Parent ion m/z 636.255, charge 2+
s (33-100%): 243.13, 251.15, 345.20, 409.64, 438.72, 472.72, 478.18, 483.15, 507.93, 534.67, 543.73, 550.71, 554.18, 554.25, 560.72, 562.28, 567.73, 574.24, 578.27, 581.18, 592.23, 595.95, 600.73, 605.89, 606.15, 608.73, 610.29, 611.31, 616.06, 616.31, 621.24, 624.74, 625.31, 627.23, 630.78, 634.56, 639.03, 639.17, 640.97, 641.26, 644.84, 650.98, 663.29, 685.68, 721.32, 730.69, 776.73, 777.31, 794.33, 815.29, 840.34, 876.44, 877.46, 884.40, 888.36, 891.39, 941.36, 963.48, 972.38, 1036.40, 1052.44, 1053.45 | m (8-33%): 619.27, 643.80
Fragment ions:
- b4, 478.18
- y7, 663.29
- y8-NH3, 777.31
- y8, 794.33
- y9, 941.36
Proposed sequence: MAQM(ox)MGGGDMAR (fairly high, 85%) or anything else (very low, 15%)
Mods: oxidation on M4 | Molecular formula: C47H82N16O17S4 | Calculated monoisotopic mass: 1270.4927 Da | Matched intensity: 13% | Organism: Caulobacter vibrioides

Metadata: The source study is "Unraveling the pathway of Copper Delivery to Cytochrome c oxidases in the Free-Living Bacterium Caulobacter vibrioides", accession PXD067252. Sample source (organism): Caulobacter vibrioides NA1000. Recorded for this sample: strain: NA1000; material: whole cells. The protease here was trypsin. Measurements were performed with timsTOF Pro as the instrument.